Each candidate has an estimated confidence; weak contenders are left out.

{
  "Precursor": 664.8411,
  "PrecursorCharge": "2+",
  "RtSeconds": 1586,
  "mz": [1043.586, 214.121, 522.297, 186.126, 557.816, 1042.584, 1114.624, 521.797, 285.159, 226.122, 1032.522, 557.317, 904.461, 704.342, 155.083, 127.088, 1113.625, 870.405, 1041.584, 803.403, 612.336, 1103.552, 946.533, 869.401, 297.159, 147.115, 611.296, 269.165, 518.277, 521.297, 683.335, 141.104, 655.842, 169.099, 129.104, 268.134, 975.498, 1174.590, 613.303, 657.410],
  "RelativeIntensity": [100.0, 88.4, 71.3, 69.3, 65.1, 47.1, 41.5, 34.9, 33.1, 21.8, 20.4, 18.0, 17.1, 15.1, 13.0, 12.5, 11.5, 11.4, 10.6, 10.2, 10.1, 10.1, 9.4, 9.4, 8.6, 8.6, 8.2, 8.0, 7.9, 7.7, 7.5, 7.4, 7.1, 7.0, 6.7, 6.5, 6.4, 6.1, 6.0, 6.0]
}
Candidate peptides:
1. GPAAGATVADTQNR: secure
Modified residues: none
Calculated monoisotopic mass: 1327.6480 Da
Mass error: +14.7 ppm
Matched intensity: 17%
Cleavages seen: 7 of 13
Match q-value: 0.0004
Explained peaks:
226.122	b3
1032.522	y10
904.461	y8
704.342	y6
155.083	b2
127.088	a2
1103.552	y11
297.159	b4
269.165	a4
518.277	y4
975.498	y9
1174.590	y12

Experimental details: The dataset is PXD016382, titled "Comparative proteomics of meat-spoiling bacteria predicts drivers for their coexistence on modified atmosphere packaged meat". The sample: material: bacterial cells; medium: meat simulation medium; time: exponential growth phase. For digestion, trypsin was used. The mass spectrometer used was Q Exactive HF-X, with HCD as the fragmentation method.